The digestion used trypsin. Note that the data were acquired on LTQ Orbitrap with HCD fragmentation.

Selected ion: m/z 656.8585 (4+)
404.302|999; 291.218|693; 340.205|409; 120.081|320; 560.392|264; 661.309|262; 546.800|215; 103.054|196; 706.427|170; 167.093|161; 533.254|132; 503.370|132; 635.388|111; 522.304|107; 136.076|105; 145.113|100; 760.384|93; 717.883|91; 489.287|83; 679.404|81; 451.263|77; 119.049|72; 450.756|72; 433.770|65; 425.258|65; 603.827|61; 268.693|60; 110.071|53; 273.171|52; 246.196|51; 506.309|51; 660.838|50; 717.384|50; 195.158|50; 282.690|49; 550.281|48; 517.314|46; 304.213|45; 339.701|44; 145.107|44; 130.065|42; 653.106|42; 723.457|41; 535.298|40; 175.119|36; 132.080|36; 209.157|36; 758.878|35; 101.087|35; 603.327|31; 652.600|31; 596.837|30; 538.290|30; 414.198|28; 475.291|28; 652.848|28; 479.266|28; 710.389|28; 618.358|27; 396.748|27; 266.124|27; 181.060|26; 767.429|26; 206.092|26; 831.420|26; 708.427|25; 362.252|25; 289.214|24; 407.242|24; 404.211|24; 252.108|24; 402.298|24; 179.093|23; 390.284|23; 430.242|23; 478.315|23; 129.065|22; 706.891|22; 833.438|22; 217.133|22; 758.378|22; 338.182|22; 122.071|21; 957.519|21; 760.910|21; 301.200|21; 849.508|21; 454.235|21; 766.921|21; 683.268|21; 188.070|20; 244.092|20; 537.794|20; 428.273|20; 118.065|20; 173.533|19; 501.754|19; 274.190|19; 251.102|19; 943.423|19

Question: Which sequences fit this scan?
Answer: [iTRAQ4plex]-K[iTRAQ4plex]FDLGQDVIDFTGH[Carbamidomethyl]ALALYR
Confidence in the match: 0.90

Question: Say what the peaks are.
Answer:
340.205	b3^2+
120.081	immonium F
546.800	b7^2+
706.427	y6
635.388	y5
522.304	y4
136.076	immonium Y
489.287	b6^2+
679.404	b3
451.263	y3
450.756	y7^2+
425.258	b5^2+
110.071	immonium H
660.838	y11^2+
717.384	y12^2+
282.690	b2^2+
175.119	y1
209.157	b1^2+
603.327	y10^2+
652.600	precursor-NH3^4+
538.290	b7-NH3^2+
414.198	int(DLGQ)
652.848	precursor-NH3^4+ isotope
479.266	y8^2+
710.389	b10^2+
618.358	y5-NH3
396.748	b4^2+
767.429	y13^2+ isotope
338.182	y2
957.519	y8
849.508	b5
766.921	y13^2+
537.794	b7-H2O^2+

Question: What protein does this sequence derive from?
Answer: Rab GDP dissociation inhibitor alpha (GDI1, P31150), residues 174 to 193; number of other genes with the same peptide: 1.

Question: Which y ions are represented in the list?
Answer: y1, y2, y3, y4, y5, y6, y7, y8, y10, y11, y12 and y13.